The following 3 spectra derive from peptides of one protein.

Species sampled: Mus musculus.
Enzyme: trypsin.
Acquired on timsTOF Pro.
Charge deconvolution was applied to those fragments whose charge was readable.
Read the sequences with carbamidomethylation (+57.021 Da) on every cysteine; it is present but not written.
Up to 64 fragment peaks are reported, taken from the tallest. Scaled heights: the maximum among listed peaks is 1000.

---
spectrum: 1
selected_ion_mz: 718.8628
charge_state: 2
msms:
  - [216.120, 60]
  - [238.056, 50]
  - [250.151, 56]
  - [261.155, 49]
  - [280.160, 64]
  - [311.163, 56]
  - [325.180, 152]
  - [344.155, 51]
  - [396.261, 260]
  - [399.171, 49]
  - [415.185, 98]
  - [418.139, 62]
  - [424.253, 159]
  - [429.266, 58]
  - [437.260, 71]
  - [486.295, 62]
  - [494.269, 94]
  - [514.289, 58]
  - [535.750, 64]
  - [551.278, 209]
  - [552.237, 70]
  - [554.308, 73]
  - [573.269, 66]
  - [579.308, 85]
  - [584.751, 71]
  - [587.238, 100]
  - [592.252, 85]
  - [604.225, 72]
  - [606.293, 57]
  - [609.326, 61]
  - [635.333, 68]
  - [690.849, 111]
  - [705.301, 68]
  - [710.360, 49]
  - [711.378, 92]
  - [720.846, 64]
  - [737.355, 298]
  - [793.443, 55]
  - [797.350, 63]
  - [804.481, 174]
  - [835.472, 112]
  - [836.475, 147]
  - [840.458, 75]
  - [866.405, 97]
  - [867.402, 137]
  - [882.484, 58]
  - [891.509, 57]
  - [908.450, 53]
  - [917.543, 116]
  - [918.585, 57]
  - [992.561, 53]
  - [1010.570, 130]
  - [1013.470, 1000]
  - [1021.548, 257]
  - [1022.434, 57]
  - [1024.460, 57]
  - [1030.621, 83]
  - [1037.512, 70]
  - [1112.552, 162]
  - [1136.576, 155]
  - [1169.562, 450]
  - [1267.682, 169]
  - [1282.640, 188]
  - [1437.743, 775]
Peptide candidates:
#1 GPIGVFEWDAFAK | 0.99
Fragment assignments: 551.278 y(5); 737.355 y(6); 866.405 y(7); 1013.470 y(8); 1112.552 y(9); 1169.562 y(10); 1282.640 y(11); 424.253 b(5); 250.151 b(3)-18; 396.261 a(5); 710.360 parent-17^2+

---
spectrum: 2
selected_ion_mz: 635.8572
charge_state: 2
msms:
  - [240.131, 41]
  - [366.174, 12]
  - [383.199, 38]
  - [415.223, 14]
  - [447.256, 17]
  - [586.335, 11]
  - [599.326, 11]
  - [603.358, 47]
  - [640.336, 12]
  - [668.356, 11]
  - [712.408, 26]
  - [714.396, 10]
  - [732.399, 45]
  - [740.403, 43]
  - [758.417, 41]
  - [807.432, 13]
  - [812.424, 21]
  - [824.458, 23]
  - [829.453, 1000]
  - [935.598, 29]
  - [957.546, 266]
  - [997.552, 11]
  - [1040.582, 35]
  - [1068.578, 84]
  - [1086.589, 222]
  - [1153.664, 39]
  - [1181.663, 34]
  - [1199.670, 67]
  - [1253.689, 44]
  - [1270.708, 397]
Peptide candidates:
#1 ALEKPERPFLA | 0.99
Fragment assignments: 447.256 y(4); 603.358 y(5); 732.399 y(6); 829.453 y(7); 957.546 y(8); 1086.589 y(9); 1199.670 y(10); 668.356 b(6); 824.458 b(7); 1068.578 b(9); 1181.663 b(10); 586.335 y(5)-17; 714.396 y(6)-18; 812.424 y(7)-17; 807.432 b(7)-17; 1040.582 a(9); 1153.664 a(10); 1270.708 parent; 383.199 internal-PER; 740.403 internal-PERPFL

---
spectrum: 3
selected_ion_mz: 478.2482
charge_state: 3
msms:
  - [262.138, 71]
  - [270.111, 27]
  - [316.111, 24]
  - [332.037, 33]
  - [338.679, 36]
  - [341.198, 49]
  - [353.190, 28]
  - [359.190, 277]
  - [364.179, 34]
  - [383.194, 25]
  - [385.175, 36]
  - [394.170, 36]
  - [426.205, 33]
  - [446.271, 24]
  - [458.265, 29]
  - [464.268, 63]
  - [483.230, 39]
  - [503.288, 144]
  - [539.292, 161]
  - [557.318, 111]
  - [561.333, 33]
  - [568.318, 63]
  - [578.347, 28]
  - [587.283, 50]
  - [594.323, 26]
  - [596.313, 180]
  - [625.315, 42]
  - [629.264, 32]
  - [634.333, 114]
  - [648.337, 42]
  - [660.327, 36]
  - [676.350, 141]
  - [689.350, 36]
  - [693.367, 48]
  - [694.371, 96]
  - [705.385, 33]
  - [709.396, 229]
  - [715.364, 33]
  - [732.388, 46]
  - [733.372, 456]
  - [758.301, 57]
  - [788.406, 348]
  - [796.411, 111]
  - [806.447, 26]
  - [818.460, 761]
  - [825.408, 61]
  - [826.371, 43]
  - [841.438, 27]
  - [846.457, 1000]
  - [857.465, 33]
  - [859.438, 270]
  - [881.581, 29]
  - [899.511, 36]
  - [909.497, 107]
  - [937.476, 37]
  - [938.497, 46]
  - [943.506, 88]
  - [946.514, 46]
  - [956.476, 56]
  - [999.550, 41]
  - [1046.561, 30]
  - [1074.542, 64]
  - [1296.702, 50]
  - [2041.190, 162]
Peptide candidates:
#1 HLGRPDGIPMPDK | 0.99
Fragment assignments: 262.138 y(2); 359.190 y(3); 587.283 y(5); 648.337 y(12)^2+; 464.268 b(4); 561.333 b(5); 676.350 b(6); 338.679 b(6)^2+; 733.372 b(7); 846.457 b(8); 943.506 b(9); 1074.542 b(10); 715.364 b(7)-18; 818.460 a(8); 426.205 internal-GRPD

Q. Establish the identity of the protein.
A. Phosphoglycerate kinase 2 (Pgk2, P09041).

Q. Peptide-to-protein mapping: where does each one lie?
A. HLGRPDGIPMPDK (63-75), ALEKPERPFLA (200-210), GPIGVFEWDAFAK (338-350).

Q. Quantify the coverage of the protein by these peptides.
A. They account for 37 of the protein's 417 residues (9%).